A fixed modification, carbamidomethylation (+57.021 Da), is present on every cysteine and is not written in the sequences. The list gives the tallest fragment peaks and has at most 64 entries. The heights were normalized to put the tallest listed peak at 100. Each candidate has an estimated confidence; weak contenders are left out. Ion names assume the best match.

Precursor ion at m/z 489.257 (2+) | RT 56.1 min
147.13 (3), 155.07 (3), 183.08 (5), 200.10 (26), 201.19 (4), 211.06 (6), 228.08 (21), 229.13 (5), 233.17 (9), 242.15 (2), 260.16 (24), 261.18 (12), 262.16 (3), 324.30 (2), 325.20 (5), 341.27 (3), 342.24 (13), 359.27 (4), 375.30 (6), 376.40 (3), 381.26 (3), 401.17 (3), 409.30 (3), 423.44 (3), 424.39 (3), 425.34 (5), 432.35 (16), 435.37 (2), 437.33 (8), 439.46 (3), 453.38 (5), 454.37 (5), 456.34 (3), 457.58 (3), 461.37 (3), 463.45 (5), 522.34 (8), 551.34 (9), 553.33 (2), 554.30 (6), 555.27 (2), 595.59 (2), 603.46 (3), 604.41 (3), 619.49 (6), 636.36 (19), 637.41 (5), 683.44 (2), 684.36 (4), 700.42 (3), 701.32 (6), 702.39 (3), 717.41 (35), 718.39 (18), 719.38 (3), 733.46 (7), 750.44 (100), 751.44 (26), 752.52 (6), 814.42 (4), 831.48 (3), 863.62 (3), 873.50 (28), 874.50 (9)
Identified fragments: 147.13: y1, 200.10: a2, 211.06: b2-NH3, 228.08: b2, 260.16: y2, 324.30: b3-H2O, 325.20: b3-NH3, 342.24: b3, 375.30: y3, 432.35: y7++, 456.34: b4, 522.34: y4, 603.46: b5, 636.36: y5, 637.41: y5 13C, 700.42: b6-H2O, 701.32: b6-NH3, 702.39: b6-NH3 13C, 718.39: b6, 719.38: b6 13C, 733.46: y6-NH3, 750.44: y6, 751.44: y6 13C, 814.42: b7-NH3, 831.48: b7
Possible peptides: {"NLNNFDIK": "99%"}
Share of listed intensity explained: 60%
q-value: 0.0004
Protein match: Phosphopentomutase (DeoB, Q601I1)
Protein positions: 350-357
Protein's organism: Mesomycoplasma hyopneumoniae
Observed mass: 976.499 Da
Cleavage: one end was not made by the enzyme

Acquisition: Species in the dataset: Mesomycoplasma hyopneumoniae 232 and Mycoplasma feriruminatoris. Washed cell pellets lysed in urea or SDS (FASP) buffer, reduced, alkylated, digested with Lys-C then trypsin, C18 desalted; nanoLC C18 120 min gradient on LTQ-Orbitrap Velos Pro, positive DDA top-20 CID. The sample: strain: 232; material: cells; medium: Hayflick medium without glucose with 0.5% sodium pyruvate; time: 48 h growth. Peptides were generated by digestion with trypsin. Acquired on LTQ Orbitrap Velos with CID. The fragment scans are low resolution (about ±0.5 m/z).